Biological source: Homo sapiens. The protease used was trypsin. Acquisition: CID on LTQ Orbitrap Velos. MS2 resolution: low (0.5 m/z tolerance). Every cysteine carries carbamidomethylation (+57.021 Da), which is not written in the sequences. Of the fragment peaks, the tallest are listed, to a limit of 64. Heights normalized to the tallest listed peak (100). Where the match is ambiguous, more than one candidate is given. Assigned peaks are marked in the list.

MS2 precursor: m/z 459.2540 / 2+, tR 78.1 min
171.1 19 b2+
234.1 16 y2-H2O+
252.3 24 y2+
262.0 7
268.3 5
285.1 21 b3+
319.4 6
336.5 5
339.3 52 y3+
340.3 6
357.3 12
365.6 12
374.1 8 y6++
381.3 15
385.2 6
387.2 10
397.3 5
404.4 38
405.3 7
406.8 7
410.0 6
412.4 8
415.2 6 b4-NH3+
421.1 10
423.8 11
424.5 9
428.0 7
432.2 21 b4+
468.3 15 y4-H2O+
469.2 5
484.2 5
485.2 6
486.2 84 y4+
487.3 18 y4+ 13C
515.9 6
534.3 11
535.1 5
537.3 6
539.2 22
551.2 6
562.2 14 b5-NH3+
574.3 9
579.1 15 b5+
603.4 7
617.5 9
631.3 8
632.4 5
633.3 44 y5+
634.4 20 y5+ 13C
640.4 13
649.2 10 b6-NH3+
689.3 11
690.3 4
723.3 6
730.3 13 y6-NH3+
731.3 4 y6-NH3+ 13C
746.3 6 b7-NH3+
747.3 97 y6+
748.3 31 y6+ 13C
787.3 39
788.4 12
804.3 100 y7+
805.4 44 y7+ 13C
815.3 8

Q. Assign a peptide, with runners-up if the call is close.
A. LGNFFSPK(+8) (0.99)

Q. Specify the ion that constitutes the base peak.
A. m/z 804.3 corresponds to y7+, i.e. the last 7 residues (GNFFSPK), charge 1+.